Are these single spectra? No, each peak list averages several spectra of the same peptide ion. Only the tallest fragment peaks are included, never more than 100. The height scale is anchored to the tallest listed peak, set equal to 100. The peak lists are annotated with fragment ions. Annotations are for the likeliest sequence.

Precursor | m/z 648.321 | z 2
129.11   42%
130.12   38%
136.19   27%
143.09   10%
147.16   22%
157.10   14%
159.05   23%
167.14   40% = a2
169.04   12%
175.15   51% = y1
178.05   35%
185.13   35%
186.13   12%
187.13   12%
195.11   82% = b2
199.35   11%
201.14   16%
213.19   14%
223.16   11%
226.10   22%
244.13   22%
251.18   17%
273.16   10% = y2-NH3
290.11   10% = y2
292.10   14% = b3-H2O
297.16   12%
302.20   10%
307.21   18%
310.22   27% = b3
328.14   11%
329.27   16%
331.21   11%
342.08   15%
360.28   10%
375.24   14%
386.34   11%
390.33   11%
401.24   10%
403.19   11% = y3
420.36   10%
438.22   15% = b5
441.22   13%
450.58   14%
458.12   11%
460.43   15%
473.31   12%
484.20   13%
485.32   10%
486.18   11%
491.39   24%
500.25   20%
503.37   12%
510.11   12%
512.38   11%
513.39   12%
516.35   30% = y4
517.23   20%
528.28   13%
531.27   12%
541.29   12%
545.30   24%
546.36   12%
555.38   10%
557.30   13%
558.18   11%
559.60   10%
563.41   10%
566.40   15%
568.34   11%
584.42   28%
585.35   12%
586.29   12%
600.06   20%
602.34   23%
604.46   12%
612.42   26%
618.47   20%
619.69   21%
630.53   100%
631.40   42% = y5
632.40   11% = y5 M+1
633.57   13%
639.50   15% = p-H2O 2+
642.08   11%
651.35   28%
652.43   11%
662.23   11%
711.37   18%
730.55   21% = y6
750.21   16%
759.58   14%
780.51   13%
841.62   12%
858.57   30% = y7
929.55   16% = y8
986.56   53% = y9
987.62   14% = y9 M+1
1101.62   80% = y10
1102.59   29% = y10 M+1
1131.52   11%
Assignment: GHDGAQVDIIDR
Confidence: 99%
Next best: nothing close
PTMs: none; Monoisotopic mass: 1294.6266 Da; Cleavages seen: 10 of 11; Residues whose order the peaks leave open: G1-H2

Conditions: Organism(s): Zea mays. Fragmentation mode: HCD. Fragment tolerance: 0.5 m/z.